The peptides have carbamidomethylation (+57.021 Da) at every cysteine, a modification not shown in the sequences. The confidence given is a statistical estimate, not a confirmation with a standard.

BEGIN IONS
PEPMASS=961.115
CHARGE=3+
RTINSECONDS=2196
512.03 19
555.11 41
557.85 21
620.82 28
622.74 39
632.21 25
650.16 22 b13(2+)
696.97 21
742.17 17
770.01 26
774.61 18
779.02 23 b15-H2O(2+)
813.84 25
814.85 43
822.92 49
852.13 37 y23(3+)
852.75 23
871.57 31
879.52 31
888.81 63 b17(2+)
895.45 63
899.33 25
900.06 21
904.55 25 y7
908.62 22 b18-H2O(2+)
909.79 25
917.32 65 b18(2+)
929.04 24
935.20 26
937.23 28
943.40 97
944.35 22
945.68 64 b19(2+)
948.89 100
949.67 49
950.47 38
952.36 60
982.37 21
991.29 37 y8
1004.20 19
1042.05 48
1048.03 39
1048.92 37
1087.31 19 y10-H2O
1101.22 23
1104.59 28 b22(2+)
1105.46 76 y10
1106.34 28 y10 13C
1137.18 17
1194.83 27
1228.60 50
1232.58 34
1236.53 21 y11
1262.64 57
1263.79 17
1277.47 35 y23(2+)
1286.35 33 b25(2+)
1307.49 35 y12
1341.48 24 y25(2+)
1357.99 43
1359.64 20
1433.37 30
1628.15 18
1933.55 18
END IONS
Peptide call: QAGAVNVGKLNMDEFAMGGSTENSYYK
Confidence: fairly high, 90%
Modified residues: none | Monoisotopic mass: 2880.3058 Da | Bond coverage: 11 of 26 | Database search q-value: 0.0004 | Source protein: Glutamyl-tRNA(Gln) amidotransferase subunit A (gatA, A0A2T5IMB0) | Residues: 111-137 | Protein's organism: Trichococcus patagoniensis

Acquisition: Species: Trichococcus patagoniensis. Protease used: trypsin. Acquired on LTQ Orbitrap with CID. The fragment scans are low resolution (about ±0.5 m/z).